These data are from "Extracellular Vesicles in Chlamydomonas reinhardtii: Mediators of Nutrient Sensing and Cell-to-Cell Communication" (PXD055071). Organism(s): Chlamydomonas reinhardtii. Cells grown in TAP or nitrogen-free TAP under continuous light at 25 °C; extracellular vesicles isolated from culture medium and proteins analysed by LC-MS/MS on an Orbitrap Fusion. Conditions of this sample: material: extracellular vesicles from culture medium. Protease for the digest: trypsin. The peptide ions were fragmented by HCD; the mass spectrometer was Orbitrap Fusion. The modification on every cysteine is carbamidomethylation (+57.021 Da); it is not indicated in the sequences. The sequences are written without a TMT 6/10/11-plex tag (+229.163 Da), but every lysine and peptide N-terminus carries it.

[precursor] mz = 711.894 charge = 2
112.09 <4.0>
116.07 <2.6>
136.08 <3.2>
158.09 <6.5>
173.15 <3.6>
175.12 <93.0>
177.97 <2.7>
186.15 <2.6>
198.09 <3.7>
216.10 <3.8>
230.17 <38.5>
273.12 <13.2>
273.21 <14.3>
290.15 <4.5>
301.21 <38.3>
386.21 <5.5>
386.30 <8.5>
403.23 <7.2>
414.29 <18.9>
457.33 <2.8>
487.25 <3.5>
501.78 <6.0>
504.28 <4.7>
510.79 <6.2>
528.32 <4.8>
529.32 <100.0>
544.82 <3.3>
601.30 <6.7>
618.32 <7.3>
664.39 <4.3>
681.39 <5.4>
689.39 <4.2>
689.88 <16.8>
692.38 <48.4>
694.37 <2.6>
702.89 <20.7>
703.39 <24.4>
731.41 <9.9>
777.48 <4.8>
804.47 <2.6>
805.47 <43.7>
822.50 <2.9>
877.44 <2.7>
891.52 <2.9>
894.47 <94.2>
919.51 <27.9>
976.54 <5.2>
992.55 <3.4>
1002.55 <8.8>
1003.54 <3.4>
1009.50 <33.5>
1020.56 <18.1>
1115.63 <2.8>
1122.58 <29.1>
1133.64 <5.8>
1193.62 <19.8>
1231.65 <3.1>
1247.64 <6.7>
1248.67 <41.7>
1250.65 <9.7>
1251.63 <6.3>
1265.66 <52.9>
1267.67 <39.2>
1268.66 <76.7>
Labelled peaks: 529.32 is b3, 894.47 is y7, 175.12 is y1, 692.38 is b4, 805.47 is b5, 1248.67 is b9, 230.17 is whole tag, 301.21 is b1, 1009.50 is y8, 1122.58 is y9, 919.51 is b6, 703.39 is prec-H2O 2+ iso1, 702.89 is prec-H2O 2+, 414.29 is b2, 1020.56 is b7, 273.21 is a1, 273.12 is y2-NH3, 731.41 is y6, 1002.55 is b7-H2O, 386.30 is a2, 618.32 is y5, 403.23 is y3, 601.30 is y5-NH3, 158.09 is y1-NH3, 1133.64 is b8, 386.21 is y3-NH3, 777.48 is a5, 504.28 is y4, 290.15 is y2, 664.39 is a4, 112.09 is Imm-R-NH3, 216.10 is internal NT, 198.09 is internal NT-H2O, 487.25 is y4-NH3, 1003.54 is b7-NH3, 136.08 is Imm-Y, 1231.65 is b9-NH3, 1115.63 is b8-H2O, 877.44 is y7-NH3
Candidates, best first:
1. AIDYLNTLDR - 99%
Modified residues: only the fixed ones; Monoisotopic mass: 1421.7717 Da; From protein: phosphoenolpyruvate carboxykinase (ATP) (CHLRE_02g141400v5, A8J0N7); Location: 151-160; Taxon: Chlamydomonas reinhardtii; Measured neutral mass: 1421.773 Da